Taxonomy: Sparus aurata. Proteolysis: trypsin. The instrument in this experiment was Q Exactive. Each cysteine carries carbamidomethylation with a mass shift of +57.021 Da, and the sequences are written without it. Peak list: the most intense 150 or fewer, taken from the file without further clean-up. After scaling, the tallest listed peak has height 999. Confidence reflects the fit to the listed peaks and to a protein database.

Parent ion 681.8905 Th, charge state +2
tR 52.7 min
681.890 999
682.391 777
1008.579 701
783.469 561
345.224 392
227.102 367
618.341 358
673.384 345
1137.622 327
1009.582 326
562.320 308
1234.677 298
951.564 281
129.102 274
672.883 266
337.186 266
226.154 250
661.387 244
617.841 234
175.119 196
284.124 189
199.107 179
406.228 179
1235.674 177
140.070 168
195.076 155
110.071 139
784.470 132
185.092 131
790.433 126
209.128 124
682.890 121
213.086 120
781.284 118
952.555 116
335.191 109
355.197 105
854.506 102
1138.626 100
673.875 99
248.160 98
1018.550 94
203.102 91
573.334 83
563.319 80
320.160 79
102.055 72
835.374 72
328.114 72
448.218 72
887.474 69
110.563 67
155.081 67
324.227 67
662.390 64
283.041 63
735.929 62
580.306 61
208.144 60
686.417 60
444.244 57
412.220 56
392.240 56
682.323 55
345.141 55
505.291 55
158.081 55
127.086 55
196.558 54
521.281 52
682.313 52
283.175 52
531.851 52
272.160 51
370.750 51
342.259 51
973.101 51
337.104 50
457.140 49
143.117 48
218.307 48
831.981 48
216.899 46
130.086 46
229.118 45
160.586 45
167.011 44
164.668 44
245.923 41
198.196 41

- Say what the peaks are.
  175.119 y1
345.224 y3
573.334 y5
686.417 y6
783.469 y7
392.240 y7^2
854.506 y8
951.564 y9
1008.579 y10
1137.622 y11
1234.677 y12
617.841 y12^2
226.154 b2
355.197 b3
412.220 b4
580.306 b6
1018.550 b10
208.144 b2-H2O
209.128 b2-NH3
337.186 b3-H2O
672.883 parent-H2O^2
681.890 parent^2
127.086 internal GP-CO
155.081 internal GP
199.107 internal PE-CO
227.102 internal PE
229.118 internal ID
284.124 internal PEG
324.227 internal PII
102.055 immonium E
673.384 parent-H2O^2+i
682.391 parent^2+i
682.890 parent^2+2i
784.470 y7+i
1009.582 y10+i
1138.626 y11+i
1235.674 y12+i

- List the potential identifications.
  {"KPEGPAPIIDAVR": "99%"}
Apparently also in the isolation window: ETDCGVHINAGPEVGVASTK (3+, m/z 680.99): y2 248.160, y3 335.191, y4 406.228, y6 562.320, y7 661.387, y8 790.433